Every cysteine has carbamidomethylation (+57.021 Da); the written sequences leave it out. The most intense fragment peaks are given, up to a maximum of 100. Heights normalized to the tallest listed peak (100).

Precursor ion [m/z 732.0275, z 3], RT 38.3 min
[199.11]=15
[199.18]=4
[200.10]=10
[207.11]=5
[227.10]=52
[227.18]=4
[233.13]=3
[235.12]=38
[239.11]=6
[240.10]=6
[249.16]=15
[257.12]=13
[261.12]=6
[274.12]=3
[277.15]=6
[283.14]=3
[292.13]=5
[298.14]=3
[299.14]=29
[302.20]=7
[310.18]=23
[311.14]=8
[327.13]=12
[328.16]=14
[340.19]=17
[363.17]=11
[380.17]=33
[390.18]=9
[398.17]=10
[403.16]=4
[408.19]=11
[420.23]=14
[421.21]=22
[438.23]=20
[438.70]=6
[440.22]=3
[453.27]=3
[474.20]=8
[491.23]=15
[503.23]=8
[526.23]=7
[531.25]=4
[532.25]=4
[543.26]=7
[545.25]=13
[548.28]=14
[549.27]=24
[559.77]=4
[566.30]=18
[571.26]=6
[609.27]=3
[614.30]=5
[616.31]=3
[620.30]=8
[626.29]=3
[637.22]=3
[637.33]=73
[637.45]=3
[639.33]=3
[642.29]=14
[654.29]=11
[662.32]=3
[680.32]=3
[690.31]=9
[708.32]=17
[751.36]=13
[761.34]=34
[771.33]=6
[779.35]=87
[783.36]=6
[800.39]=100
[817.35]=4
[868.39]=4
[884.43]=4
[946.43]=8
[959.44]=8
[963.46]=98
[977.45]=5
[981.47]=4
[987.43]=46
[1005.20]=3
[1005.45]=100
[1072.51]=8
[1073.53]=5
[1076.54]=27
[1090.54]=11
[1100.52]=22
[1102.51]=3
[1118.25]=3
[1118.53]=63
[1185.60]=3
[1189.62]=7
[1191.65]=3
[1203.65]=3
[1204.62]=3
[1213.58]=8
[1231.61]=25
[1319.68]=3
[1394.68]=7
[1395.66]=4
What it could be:
* HPYFYAPELLYYAQQYK (very high, 99%)
Modified residues: none
Backbone bonds with an ion: 13 of 16
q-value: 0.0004
Precursor neutral mass: 2193.061 Da
Fragment assignments: 199.11 -> internal-PE-CO, 199.18 -> internal-LL-CO, 200.10 -> internal-AQ, 227.10 -> internal-PE, 227.18 -> internal-LL, 233.13 -> internal-PY-CO, 235.12 -> b2, 249.16 -> internal-LY-CO, 257.12 -> internal-QQ, 261.12 -> internal-PY, 277.15 -> internal-LY, 283.14 -> internal-YF-CO, 292.13 -> internal-QY, 298.14 -> internal-APE, 299.14 -> internal-YY-CO, 310.18 -> y2, 311.14 -> internal-YF, 327.13 -> internal-YY, 328.16 -> internal-AQQ, 340.19 -> internal-PEL, 363.17 -> internal-YAQ, 380.17 -> b3-H2O, 390.18 -> b6++, 398.17 -> internal-YYA, 408.19 -> internal-PYF, 421.21 -> y3-NH3, 438.23 -> y3, 438.70 -> b7++, 440.22 -> internal-LYY, 453.27 -> internal-PELL, 474.20 -> internal-YFY, 491.23 -> internal-YAQQ, 503.23 -> b8++, 526.23 -> internal-YYAQ, 545.25 -> b4, 548.28 -> y4-H2O, 549.27 -> y4-NH3, 559.77 -> b9++, 566.30 -> y4, 571.26 -> internal-PYFY, 616.31 -> b10++, 620.30 -> y5-NH3, 637.33 -> y5, 642.29 -> internal-PYFYA, 680.32 -> a5, 690.31 -> b5-H2O, 708.32 -> b5, 751.36 -> a6, 761.34 -> b6-H2O, 779.35 -> b6, 783.36 -> y6-NH3, 800.39 -> y6, 946.43 -> y7-NH3, 963.46 -> y7, 977.45 -> a8, 987.43 -> b8-H2O, 1005.45 -> b8, 1076.54 -> y8, 1090.54 -> a9, 1100.52 -> b9-H2O, 1118.53 -> b9, 1189.62 -> y9, 1231.61 -> b10, 1394.68 -> b11

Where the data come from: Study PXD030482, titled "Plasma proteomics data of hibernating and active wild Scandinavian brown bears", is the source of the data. The sample material stems from Ursus arctos arctos. Proteolytic enzyme: trypsin. The peptide ions were fragmented by HCD; the mass spectrometer was Q Exactive HF.